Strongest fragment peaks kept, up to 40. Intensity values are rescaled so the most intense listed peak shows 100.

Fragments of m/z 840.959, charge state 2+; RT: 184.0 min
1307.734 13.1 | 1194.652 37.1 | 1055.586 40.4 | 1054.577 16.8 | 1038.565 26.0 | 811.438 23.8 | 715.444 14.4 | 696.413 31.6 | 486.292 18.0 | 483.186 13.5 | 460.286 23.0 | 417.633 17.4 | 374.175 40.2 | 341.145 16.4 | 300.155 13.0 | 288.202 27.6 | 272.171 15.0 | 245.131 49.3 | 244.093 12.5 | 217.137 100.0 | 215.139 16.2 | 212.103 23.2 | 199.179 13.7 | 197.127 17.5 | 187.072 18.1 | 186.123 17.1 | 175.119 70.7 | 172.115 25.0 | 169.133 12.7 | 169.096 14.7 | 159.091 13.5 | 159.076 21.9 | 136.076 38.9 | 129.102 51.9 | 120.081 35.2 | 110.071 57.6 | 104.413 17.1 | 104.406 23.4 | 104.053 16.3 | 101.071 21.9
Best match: MIELGVNIDHVATLR
Certainty: secure, 99%
Modified residues: none; Theoretical neutral mass: 1679.9029 Da; Matched intensity: 52%; Bond coverage: 9 of 14; Taxon: Bordetella bronchiseptica; Neutral mass: 1679.903 Da; Order not shown by the fragments: M1-I2, G5-V6, N7-I8, H10-V11, A12-T13
Fragment assignments: 104.053: Imm-M, 110.071: Imm-H, 175.119: y1, 197.127: int(TL-H2O), 215.139: int(TL), 217.137: a2, 245.131: b2, 288.202: y2, 300.155: int(ELG), 374.175: b3, 460.286: y4, 696.413: y6, 811.438: y7, 1038.565: y9, 1194.652: y11, 1307.734: y12

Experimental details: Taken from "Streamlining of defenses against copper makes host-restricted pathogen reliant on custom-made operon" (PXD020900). The sample was obtained from Bordetella bronchiseptica. Conditions of this sample: material: cells; medium: Stainer-Scholte medium. The proteins underwent trypsin digestion. Mass spectrometer used: Q Exactive.